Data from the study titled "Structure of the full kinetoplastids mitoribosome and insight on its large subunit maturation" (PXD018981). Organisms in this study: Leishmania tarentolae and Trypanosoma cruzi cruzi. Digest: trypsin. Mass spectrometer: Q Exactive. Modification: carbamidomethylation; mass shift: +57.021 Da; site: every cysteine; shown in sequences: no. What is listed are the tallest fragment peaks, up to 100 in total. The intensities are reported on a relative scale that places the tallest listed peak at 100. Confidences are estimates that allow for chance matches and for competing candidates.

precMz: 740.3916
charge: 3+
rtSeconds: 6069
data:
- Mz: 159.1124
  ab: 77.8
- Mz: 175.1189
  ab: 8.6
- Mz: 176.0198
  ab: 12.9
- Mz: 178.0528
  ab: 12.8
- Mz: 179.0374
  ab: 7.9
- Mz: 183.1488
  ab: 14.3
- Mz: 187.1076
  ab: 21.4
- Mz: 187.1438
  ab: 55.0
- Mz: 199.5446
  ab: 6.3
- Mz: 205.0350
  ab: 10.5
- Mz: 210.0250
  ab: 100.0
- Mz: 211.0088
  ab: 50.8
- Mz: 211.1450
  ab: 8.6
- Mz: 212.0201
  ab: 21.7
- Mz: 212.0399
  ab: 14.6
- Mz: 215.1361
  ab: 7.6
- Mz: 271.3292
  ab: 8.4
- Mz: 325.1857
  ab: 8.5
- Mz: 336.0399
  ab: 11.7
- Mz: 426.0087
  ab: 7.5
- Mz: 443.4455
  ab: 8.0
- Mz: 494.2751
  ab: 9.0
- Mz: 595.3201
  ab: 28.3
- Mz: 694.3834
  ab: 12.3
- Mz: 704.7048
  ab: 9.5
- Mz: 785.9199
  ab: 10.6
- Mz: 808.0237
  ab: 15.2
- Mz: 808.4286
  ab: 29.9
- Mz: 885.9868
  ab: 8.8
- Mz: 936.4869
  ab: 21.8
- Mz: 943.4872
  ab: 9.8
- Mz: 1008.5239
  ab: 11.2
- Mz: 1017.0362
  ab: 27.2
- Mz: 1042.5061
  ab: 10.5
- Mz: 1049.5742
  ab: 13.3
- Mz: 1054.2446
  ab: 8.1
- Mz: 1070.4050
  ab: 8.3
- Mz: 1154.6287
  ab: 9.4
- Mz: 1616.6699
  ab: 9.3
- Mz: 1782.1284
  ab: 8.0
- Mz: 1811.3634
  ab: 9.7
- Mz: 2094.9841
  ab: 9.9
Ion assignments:
m/z 159.1124: a2
m/z 175.1189: y1
m/z 187.1076: b2
m/z 494.2751: y4
m/z 595.3201: y5
m/z 694.3834: y6
m/z 785.9199: y13 2+
m/z 808.4286: y7
m/z 885.9868: y15 2+
m/z 936.4869: y8
m/z 943.4872: y16 2+
m/z 1008.5239: y17-NH3 2+
m/z 1017.0362: y17 2+
m/z 1049.5742: y9
What it could be: {"SVFDSLHQKQLQNVTYGVR": "99%"}
Error: +1.6 ppm
Backbone bonds with an ion: 11 of 18
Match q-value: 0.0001
Neutral mass: 2218.153 Da
Order taken from the database: S1-V2, S5-L6, H7-Q10, Y16-V18